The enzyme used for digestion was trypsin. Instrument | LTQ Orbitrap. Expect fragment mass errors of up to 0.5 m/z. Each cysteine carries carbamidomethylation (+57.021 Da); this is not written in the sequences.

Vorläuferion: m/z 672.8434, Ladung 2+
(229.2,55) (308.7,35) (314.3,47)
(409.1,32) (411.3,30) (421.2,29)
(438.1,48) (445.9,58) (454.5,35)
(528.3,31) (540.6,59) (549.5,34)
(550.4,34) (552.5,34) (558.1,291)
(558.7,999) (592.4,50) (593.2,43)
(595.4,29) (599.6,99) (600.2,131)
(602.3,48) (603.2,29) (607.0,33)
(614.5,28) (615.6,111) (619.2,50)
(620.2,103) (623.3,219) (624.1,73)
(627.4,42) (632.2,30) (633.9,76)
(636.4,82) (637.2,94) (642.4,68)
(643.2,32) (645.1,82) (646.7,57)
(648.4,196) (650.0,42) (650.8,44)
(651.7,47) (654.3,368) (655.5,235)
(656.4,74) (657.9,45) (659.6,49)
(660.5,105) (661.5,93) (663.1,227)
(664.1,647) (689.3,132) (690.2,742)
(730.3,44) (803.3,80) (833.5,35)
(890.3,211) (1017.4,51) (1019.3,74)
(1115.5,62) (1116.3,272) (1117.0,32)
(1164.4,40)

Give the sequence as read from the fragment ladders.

The neutral mass is 1343.672 Da for the 2+ precursor at m/z 672.8434.

Beginning at water plus a proton (19.018), read the y ions from the C-terminus:
y 690.2: +671.2 = a gap that this step does not resolve
y 803.3: +113.1 = L/I
y 890.3: +87.0 = S
y 1019.3: +129.0 = E
y 1116.3: +97.0 = P
From the end of the y ladder to the whole peptide (MH+): 228.4 = a gap consistent with D + L/I, or E + V, or M + P, or N + N

b ions read from the N-terminal end; the starting point is a proton (1.007):
b 1017.4: +1016.4 = a gap that this step does not resolve
b 1164.4: +147.0 = F
What remains between the final b ion and the whole peptide (MH+, less water)? 162.3 = a gap that this step does not resolve

Given the precursor mass, the b ion at 1017.4 and the y ion at 690.2 break bonds that are 361.9 apart: a gap that this step does not resolve

Reading, N- to C-terminus: <228.4>PESL<361.9>F<162.3> (unresolved stretches are given as masses). L is written for L/I.

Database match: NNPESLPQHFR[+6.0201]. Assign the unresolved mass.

NN weighs 228.086, for the gap of 228.4.
PQH weighs 362.170, for the gap of 361.9.
R[+6.0201] weighs 162.121, for the gap of 162.3.
Calculated mass 1343.668 Da; observed 1343.672 Da.

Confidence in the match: secure
What each peak is:
mz,ion
558.7,y(9)^2
690.2,y(5)
664.1,parent-H2O^2
1116.3,y(9)
890.3,y(7)
615.6,y(10)^2
637.2,b(6)-H2O
803.3,y(6)
1019.3,y(8)
1017.4,b(9)
438.1,b(4)-NH3
1164.4,b(10)